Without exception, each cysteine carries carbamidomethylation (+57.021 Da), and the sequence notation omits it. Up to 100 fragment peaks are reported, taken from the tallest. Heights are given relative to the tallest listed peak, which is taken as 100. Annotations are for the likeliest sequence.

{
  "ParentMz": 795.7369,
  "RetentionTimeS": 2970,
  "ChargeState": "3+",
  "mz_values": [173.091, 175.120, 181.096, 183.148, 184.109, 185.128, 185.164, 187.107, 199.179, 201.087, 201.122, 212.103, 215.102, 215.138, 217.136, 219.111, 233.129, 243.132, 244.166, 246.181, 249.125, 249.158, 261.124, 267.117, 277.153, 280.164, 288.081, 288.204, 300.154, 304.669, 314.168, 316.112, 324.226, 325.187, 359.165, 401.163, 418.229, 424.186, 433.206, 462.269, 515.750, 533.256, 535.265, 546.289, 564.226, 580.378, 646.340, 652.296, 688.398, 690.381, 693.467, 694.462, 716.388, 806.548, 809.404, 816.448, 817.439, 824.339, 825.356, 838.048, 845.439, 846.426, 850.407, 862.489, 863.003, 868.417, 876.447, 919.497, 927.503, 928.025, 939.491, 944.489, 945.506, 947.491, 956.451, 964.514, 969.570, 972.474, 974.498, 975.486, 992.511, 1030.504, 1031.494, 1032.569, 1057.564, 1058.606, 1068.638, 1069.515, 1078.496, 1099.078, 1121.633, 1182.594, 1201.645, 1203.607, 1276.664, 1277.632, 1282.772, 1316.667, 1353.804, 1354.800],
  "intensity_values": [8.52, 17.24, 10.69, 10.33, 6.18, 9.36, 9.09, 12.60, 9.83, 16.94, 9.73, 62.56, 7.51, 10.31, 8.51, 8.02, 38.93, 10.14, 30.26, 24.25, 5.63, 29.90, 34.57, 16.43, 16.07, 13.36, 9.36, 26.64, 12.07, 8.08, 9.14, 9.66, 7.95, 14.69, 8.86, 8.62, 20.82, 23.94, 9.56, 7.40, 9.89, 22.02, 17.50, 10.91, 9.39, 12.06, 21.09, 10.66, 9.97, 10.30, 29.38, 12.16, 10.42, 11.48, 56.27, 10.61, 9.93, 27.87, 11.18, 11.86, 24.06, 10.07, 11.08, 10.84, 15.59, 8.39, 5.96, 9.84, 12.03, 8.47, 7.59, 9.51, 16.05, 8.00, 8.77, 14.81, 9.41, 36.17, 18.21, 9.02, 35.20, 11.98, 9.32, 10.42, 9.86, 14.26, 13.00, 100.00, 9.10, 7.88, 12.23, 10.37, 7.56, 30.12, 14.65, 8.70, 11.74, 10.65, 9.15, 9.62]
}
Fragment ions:
m/z 246.181: y2 +VK
m/z 418.229: y4 +GD
m/z 533.256: y5 +D
m/z 646.340: y6 +I
m/z 809.404: y7 +Y
m/z 972.474: y8 +Y
m/z 1069.515: y9 +P
m/z 535.265: y9^2+
m/z 1182.594: y10 +L
m/z 433.206: b3 +[+27.9949]-KFE
m/z 546.289: b4 +L
m/z 716.388: b6 +GL
m/z 845.439: b7 +E
m/z 992.511: b8 +F
m/z 1203.607: b10 +PN
m/z 1316.667: b11 +L
m/z 974.498: b8-H2O
m/z 975.486: b8-NH3
m/z 688.398: a6
m/z 817.439: a7
m/z 964.514: a8
m/z 288.081: internal-DGD
m/z 300.154: internal-ELG
m/z 325.187: internal-PNL
m/z 424.186: internal-PYY
m/z 652.296: internal-PYYID
ID: [+27.9949]-KFELGLEFPNLPYYIDGDVK 55%
Precursor neutral mass: 2384.189 Da

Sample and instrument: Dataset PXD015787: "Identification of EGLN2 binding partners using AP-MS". The sample comes from Homo sapiens. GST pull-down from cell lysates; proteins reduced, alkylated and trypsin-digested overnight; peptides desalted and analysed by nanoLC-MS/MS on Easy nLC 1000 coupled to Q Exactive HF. Proteins were digested with trypsin. Ions fragmented via HCD.